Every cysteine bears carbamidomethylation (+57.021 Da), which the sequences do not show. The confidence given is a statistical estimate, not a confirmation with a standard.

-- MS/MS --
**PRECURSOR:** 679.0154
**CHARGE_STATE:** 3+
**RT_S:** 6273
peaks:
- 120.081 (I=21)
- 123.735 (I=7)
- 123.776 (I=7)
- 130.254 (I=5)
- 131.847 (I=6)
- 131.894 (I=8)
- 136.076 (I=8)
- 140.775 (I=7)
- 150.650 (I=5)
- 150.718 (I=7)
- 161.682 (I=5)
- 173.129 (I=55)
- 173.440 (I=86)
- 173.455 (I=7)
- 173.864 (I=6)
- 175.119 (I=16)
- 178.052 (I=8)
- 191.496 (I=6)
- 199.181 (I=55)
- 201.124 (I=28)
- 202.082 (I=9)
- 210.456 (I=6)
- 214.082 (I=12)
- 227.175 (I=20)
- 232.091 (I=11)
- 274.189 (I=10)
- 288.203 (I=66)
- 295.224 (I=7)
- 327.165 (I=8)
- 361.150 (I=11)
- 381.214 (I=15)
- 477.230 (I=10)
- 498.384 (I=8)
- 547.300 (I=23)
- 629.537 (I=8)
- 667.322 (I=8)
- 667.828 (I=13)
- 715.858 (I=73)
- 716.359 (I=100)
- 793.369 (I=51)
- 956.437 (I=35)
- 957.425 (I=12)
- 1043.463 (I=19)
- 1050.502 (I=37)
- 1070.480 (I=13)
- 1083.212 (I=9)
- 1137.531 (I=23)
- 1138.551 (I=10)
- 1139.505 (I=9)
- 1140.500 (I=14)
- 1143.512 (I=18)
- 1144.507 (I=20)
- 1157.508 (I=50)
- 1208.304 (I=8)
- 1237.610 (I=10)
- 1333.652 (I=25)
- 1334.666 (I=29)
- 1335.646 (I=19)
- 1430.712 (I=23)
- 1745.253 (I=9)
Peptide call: IISGSFPPVSPHYSYDLR - 0.99
Modified residues: none; Precursor error: +1.6 ppm; Intensity explained: 47%; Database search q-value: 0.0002; From protein: Serine/threonine-protein kinase Nek1 (Nek1, P51954); Position in protein: 215-232; Taxon: Mus musculus; Precursor neutral mass: 2034.024 Da; Residues the ladder does not order: S3-F6, P8-V9, H12-Y13, S14-D16
Peaks accounted for:
immonium F: 120.081
immonium Y: 136.076
y1: 175.119
a2: 199.181
internal SGS-H2O: 214.082
b2: 227.175
internal SGS: 232.091
y2: 288.203
y5^2+: 327.165
internal PPVS: 381.214
y7^2+: 477.230
y11^2+: 667.322
y11^2+ isotope: 667.828
y12^2+: 715.858
y12^2+ isotope: 716.359
y8: 1050.502
y9: 1137.531
y11: 1333.652
y11 isotope: 1334.666
y12: 1430.712

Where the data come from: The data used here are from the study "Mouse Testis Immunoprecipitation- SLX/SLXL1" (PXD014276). Source organism: Mus musculus. Recorded for this sample: material: testis lysate; treatment: SLX/SLXL1 antibody immunoprecipitation. The proteins had been digested by trypsin. Fragmentation: HCD.